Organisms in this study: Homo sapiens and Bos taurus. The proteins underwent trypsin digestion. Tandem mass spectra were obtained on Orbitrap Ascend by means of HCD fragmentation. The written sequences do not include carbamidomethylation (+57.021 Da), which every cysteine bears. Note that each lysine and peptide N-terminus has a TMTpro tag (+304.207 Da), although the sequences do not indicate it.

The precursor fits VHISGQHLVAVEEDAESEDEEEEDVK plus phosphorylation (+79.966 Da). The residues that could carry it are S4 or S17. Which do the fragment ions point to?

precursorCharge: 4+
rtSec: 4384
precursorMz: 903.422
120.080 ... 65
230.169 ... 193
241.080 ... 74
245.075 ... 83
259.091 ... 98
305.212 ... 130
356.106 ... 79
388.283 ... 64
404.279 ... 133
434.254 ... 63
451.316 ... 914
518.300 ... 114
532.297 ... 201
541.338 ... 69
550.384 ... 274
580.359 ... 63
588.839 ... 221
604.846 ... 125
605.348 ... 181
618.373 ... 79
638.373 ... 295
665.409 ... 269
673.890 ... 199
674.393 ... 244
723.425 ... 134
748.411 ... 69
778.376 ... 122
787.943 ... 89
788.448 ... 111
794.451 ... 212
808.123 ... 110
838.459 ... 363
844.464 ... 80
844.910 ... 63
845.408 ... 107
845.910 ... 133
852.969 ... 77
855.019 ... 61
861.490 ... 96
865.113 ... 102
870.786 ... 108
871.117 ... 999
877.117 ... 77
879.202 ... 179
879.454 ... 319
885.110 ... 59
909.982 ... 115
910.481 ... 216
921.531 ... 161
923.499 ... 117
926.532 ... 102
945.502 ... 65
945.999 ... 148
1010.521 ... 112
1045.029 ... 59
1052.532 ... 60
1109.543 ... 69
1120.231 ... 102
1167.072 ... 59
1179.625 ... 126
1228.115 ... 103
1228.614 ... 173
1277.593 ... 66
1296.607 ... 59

The answer is S17, corresponding to VHISGQHLVAVEEDAES[Phospho]EDEEEEDVK. There is a fit between b7 2+ at 532.297, b8 2+ at 588.839 and b9 2+ at 638.373 and S17, and none between b7 2+ at 532.297, b8 2+ at 588.839 and b9 2+ at 638.373 and S4.

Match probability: 99%
Marked peaks: y1 (451.316); b9 2+ (638.373); y2 (550.384); y3 (665.409); b10 2+ isotope (674.393); b8 2+ (588.839); b14 2+ isotope (910.481); y4 (794.451); b7 2+ (532.297); b10 2+ (673.890); b11 2+ (723.425); b1 (404.279); whole tag (305.212); y5 (923.499); b14 2+ (909.982); b12 2+ isotope (788.448); b6 (926.532); b12 2+ (787.943); b2 (541.338); b15 2+ (945.502); y6 (1052.532); y8 (1296.607)